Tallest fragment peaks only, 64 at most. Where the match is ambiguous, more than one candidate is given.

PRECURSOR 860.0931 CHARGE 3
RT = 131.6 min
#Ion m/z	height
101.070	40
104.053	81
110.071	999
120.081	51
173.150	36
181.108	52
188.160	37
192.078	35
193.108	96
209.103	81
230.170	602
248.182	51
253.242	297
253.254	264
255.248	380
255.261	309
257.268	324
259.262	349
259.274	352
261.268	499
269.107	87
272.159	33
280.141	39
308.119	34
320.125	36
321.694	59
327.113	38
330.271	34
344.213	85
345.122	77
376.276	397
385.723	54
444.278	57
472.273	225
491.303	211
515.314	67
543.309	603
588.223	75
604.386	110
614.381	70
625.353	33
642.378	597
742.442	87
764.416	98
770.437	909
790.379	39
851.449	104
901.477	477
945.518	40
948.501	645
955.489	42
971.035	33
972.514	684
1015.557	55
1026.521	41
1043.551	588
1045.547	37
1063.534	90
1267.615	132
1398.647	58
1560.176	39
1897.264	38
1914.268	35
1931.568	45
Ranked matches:
* (+229.16)-NQAVQMAAHMGFDPSC(+57.02)IDK(+229.16) (confidence 99%)
Modified residues: a TMT 6/10/11-plex tag on the N-terminus, carbamidomethylation on C16 and a TMT 6/10/11-plex tag on K19
Calculated monoisotopic mass: 2577.2544 Da
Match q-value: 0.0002
From protein: Succinate--CoA ligase [ADP-forming] subunit beta, mitochondrial (MGAL_10B061959, A0A8B6DSZ3)
Measured neutral mass: 2577.257 Da
What each peak is:
* 110.071 = H immonium
* 770.437 = b5
* 972.514 = b7
* 948.501 = y6
* 543.309 = b3
* 230.170 = tag ion
* 642.378 = b4
* 1043.551 = b8
* 901.477 = b6
* 376.276 = y1
* 472.273 = b2
* 491.303 = y2
* 1267.615 = y9
* 604.386 = y3
* 851.449 = y5
* 764.416 = y4
* 1063.534 = y7
* 269.107 = HM internal
* 742.442 = a5
* 344.213 = b1
* 104.053 = M immonium
* 209.103 = AH internal
* 345.122 = PSC(+57.02) internal
* 614.381 = a4
* 515.314 = a3
* 1398.647 = y10
* 444.278 = a2
* 1015.557 = a8
* 181.108 = AH-CO internal
* 120.081 = F immonium
* 955.489 = b7-NH3
* 1026.521 = b8-NH3
* 101.070 = Q immonium
* 280.141 = AAH internal
* 327.113 = PSC(+57.02)-H2O internal
* 320.125 = GFD internal
* 625.353 = b4-NH3

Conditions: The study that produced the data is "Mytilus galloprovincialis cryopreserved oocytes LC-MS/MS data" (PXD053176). Biological source: Mytilus galloprovincialis. Experimental condition: material: oocytes; multiplexed conditions: seawater control, DMSO 1.5 M, ethylene glycol 1.5 M, each cryoprotectant with flash freezing or monitored slow freezing; fraction: 6. The enzyme used for digestion was trypsin. Instrument = LTQ Orbitrap Elite.